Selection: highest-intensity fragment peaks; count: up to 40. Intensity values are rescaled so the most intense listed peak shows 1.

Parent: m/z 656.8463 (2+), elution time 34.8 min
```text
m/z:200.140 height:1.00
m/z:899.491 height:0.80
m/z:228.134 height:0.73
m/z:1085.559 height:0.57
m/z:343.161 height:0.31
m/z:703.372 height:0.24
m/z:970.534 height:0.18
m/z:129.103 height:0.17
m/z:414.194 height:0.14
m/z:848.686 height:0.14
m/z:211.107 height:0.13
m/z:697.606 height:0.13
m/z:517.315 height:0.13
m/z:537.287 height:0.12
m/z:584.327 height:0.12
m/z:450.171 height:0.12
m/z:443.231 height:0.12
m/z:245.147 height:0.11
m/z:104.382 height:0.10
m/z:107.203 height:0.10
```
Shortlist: {"NLDAPVGENQKK": "90%"}
Formula: C55H93N17O20
Share of listed intensity explained: 80%
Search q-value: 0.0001
Measured neutral mass: 1311.678 Da
Residues the ladder does not order: N1-L2, P5-V6, G7-E8, N9-K12
Ions assigned:
mz,ion
129.10,y_1-H2O
200.14,a_2
211.11,b_2-NH3
228.13,b_2
343.16,b_3
414.19,b_4
517.32,y_4
703.37,y_6
899.49,y_8
970.53,y_9
1085.56,y_10

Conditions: Biological source: Arabidopsis thaliana. Sample conditions: material: seedlings; time: 8 days growth, 6 h biotin labelling; medium: liquid medium; extract: streptavidin-purified biotinylated proteins, on-bead trypsin digest. Digestion protease: trypsin. Which instrument? Q Exactive Plus.